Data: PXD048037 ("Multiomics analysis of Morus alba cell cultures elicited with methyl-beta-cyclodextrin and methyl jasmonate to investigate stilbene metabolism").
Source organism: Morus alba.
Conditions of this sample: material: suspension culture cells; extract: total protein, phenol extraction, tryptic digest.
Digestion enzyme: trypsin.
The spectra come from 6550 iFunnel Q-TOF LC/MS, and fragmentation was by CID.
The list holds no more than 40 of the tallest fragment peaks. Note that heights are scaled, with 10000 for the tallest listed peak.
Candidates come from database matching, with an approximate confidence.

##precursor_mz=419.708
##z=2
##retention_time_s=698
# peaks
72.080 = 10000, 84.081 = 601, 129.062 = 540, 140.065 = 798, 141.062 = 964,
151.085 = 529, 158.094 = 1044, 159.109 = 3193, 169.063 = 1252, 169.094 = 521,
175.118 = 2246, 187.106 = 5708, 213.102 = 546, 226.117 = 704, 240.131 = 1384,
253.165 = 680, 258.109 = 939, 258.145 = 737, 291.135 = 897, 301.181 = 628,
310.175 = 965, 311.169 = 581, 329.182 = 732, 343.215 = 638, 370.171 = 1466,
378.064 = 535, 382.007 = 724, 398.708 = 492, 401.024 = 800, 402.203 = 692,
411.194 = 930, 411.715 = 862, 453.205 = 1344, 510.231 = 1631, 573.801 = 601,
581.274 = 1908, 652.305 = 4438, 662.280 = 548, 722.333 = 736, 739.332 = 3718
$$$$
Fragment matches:
175.118,y1
453.205,y3
510.231,y4
581.274,y5
291.135,y5++
652.305,y6
739.332,y7
370.171,y7++
187.106,b2
258.145,b3
329.182,b4
158.094,y1-NH3
240.131,b3-H2O
311.169,b4-H2O
411.194,precursor-NH3++
72.080,immonium V
Proposed peptides:
* VSAAGYDR (prob. 0.99)
Formula: C35H55N11O13 | Theoretical neutral mass: 837.3981 Da | Backbone bonds with an ion: 6 of 7 | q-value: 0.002 | Stretches of unproven order: Y6-D7